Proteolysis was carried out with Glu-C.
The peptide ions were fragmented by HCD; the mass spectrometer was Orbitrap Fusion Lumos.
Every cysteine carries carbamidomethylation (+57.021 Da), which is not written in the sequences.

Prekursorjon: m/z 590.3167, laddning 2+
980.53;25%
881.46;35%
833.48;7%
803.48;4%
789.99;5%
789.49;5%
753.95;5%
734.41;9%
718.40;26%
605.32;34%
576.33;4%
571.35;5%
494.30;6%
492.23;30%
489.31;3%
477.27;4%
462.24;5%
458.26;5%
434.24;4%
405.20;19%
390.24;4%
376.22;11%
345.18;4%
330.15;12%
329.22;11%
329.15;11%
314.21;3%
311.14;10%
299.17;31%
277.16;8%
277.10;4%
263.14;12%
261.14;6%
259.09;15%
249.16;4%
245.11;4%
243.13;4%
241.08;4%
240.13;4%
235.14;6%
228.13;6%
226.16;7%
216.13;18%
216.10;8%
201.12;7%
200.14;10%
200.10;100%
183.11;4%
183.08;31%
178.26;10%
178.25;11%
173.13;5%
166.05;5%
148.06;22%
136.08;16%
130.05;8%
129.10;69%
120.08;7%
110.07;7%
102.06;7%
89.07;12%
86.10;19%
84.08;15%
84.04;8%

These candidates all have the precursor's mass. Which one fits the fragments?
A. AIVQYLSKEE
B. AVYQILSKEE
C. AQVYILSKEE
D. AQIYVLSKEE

C, which is AQVYILSKEE. b and y ions matched to peaks: 5 for A, 7 for B, 11 for C and 7 for D.

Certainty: confident, 99%
Assigned peaks: 84.04 [immonium E-H2O] | 84.08 [immonium K-NH3] | 86.10 [immonium L/I] | 102.06 [immonium E] | 130.05 [y1-H2O] | 136.08 [immonium Y] | 148.06 [y1] | 173.13 [int. LS-CO] | 183.08 [b2-NH3] | 183.11 [int. LS-H2O] | 200.10 [b2] | 200.14 [int. QV-CO] | 201.12 [int. LS] | 216.13 [int. SK] | 228.13 [int. QV] | 235.14 [int. VY-CO] | 249.16 [int. YI-CO] | 259.09 [y2-H2O] | 263.14 [int. VY] | 277.10 [y2] | 277.16 [int. YI] | 299.17 [b3] | 314.21 [int. ILS] | 329.22 [int. LSK] | 345.18 [int. SKE] | 376.22 [int. VYI] | 390.24 [int. YIL] | 405.20 [y3] | 434.24 [a4] | 458.26 [int. LSKE] | 462.24 [b4] | 477.27 [int. YILS] | 489.31 [int. VYIL] | 492.23 [y4] | 605.32 [y5] | 718.40 [y6] | 881.46 [y7] | 980.53 [y8]